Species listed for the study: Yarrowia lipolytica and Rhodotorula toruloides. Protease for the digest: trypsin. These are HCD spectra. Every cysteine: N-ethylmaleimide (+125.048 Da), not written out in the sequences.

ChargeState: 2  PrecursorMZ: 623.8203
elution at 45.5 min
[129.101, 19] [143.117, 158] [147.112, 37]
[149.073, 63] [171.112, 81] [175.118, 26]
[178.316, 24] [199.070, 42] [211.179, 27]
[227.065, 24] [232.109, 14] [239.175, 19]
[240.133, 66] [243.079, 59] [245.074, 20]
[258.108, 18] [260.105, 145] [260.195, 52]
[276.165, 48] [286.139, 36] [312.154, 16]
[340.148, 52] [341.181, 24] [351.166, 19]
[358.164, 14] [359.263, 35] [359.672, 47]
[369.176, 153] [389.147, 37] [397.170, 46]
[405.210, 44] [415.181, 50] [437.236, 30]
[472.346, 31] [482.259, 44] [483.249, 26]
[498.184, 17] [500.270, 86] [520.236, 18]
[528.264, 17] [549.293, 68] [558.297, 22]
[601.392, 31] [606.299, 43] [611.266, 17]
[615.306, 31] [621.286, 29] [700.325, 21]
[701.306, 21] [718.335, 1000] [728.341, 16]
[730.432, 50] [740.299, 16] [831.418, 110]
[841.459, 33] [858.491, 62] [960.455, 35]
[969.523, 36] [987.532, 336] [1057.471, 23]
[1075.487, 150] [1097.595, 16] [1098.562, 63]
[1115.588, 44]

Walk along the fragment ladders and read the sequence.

The precursor at m/z 623.8203 with charge 2+ has a neutral mass of 1245.626 Da.

The y series is read from the C-terminus and starts from water plus a proton (19.018):
y1 147.112: +128.094 = K
y2 260.195: +113.083 = L/I
y3 359.263: +99.068 = V
y4 472.346: +113.083 = L/I
y5 601.392: +129.046 = E
y6 730.432: +129.040 = E
y7 858.491: +128.059 = Q
y8 987.532: +129.041 = E
y9 1115.588: +128.056 = Q
MH+ minus the last y ion: 131.05 = M

b series | from N-terminus | start H+ (1.007):
b2 260.105: +259.098 = a gap (could be M + Q, in either order)
b3 389.147: +129.042 = E

So the match is MQEQEELVLK, and its mass works out to 1245.627 Da. Telling L from I takes more than these masses.

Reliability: 99%
Peak annotations:
y8: 987.532
b2: 260.105
y9-H2O^2: 549.293
y9-NH3: 1098.562
y7: 858.491
b2-NH3: 243.079
y2: 260.195
y6: 730.432
y9: 1115.588
y1: 147.112
b3: 389.147
y8-H2O: 969.523
y3: 359.263
y7-NH3: 841.459
y4: 472.346
y5: 601.392
precursor-NH3^2: 615.306
y9^2: 558.297
y1-H2O: 129.101
a2: 232.109